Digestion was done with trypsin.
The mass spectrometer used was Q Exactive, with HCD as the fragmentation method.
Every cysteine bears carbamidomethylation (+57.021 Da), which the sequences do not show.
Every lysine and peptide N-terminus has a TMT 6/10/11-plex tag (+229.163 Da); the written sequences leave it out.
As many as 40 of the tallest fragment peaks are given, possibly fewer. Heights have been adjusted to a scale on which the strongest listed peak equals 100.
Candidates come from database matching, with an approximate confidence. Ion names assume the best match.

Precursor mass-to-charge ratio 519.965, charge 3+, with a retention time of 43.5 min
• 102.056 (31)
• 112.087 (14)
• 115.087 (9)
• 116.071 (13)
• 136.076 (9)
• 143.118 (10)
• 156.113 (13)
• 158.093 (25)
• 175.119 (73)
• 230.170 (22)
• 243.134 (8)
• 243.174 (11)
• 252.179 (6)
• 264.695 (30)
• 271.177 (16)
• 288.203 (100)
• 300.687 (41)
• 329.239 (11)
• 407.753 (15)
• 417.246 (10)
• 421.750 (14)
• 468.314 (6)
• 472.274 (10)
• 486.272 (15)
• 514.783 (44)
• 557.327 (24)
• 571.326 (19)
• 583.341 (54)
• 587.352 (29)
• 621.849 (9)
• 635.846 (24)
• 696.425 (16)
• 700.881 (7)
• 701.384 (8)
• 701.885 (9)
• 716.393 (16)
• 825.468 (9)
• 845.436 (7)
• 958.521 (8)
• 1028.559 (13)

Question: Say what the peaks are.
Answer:
ion	m/z
imm E	102.056
imm R-NH3	112.087
y1-NH3+	158.093
y1+	175.119
tag ion	230.170
LE internal	243.134
b2++	243.174
y2-NH3+	271.177
y2+	288.203
b3++	300.687
b1+	329.239
y3+	417.246
b5++	421.750
b2-NH3+	468.314
b6++	486.272
b7++	514.783
b8++	571.326
b3-NH3+	583.341
y5+	587.352
b9++	635.846
b4-NH3+	696.425
y6+	716.393
b5-NH3+	825.468
y7+	845.436
y8+	958.521
b7+	1028.559

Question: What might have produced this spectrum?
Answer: VRDLEEGLELR
How sure: very strong, 99%

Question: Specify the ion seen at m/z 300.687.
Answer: m/z 300.687 represents b3++, namely the first 3 residues (VRD), charge 2+.

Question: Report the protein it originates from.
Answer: Peroxisomal ATPase PEX6 (Pex6, Q99LC9), residues 931 to 941.

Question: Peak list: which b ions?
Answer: b1, b2, b3, b5, b6, b7, b8 and b9.